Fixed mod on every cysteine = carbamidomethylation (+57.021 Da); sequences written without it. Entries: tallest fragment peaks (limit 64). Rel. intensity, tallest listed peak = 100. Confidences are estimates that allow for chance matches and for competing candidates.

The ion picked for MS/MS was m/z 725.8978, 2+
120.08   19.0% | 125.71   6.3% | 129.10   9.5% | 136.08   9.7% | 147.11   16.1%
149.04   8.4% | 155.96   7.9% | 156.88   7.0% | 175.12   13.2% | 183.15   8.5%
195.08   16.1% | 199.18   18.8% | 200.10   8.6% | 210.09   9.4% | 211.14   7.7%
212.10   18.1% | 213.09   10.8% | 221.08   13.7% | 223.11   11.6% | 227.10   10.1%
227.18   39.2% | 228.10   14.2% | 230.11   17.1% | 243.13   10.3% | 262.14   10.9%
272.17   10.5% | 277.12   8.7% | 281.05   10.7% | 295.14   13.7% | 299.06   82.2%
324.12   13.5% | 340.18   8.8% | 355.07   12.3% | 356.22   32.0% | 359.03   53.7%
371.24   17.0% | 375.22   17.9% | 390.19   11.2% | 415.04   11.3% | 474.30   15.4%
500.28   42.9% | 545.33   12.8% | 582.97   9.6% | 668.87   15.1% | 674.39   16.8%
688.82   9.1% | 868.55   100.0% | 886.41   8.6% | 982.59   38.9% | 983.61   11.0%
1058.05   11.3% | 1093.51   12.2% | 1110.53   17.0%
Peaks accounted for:
y1-H2O	129.10
y1	147.11
b2-NH3	195.08
b2	212.10
y2	262.14
b3-NH3	324.12
y3	375.22
y4	474.30
y5	545.33
y12++	668.87
y8	868.55
y9	982.59
Best candidate: NPEQNPLLAVLDK (firm, 99%)
Modifications: none | Elemental formula: C64H107N17O21 | Mass error: -1.2 ppm | Explained intensity: 30% | Cleavages seen: 9 of 12 | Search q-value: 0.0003 | Protein match: Golgi-specific brefeldin A-resistance guanine nucleotide exchange factor 1 (LOC113503891, A0A7E5WNB1) | Location: 1857-1869 | Protein's organism: Trichoplusia ni | Precursor neutral mass: 1449.781 Da | Stretches of unproven order: E3-Q4, P6-L8

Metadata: Species in the dataset: Spodoptera frugiperda and Trichoplusia ni. Sample conditions: strain: High Five; material: cells; extract: tryptic peptides, high pH reversed-phase prefractionated; method: MaxQuant Andromeda peak list, HCD FTMS. The peptides result from digestion with trypsin. Fragment m/z values are singly charged equivalents where a charge could be assigned, and as recorded otherwise.